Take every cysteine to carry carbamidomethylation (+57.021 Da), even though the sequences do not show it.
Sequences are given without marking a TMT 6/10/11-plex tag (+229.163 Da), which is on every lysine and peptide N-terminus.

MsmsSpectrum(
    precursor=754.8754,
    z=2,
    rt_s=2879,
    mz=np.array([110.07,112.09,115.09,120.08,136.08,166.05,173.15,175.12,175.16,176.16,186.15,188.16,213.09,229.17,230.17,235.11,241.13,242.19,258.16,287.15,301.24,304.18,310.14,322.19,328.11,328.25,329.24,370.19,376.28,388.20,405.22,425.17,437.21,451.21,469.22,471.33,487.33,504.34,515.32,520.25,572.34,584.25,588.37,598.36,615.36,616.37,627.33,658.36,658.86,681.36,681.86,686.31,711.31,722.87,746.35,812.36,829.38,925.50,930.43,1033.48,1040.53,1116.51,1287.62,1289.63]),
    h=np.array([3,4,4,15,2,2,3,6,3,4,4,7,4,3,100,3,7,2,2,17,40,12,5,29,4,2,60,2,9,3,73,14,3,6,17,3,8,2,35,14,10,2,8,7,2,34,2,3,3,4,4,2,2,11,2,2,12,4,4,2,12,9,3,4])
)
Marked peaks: Imm-R-17 = 112.09 | Imm-F = 120.08 | y1 = 166.05 | whole tag = 230.17 | y2-64 = 258.16 | a1 = 301.24 | int PPD = 310.14 | int PDD = 328.11 | b1 = 329.24 | y3-64 = 405.22 | int PPDD = 425.17 | y3-18 = 451.21 | y3 = 469.22 | a2 = 487.33 | b2 = 515.32 | y4-64 = 520.25 | y4 = 584.25 | a3 = 588.37 | b3-18 = 598.36 | b3 = 616.37 | precursor-64(2+) = 722.87 | y7-64 = 829.38 | b6 = 925.50 | y8-64 = 930.43 | b7 = 1040.53 | y9-64 = 1116.51
Proposed sequence: VWTPPDDFRM(ox) - 98%
Error: +2.0 ppm
Matched intensity: 73%
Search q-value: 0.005
Precursor neutral mass: 1507.736 Da

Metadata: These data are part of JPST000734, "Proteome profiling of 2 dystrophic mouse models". The sample derives from Mus musculus. Sample details: strain: C57BL/6 background; material: tibialis anterior muscle; health: mixed: healthy and Duchenne muscular dystrophy models; multiplexed genotypes: wild type, mdx, mdx52 (3 mice each); fraction: IEF fraction 22. Proteolysis: trypsin. Instrument = Q Exactive; fragmentation = HCD.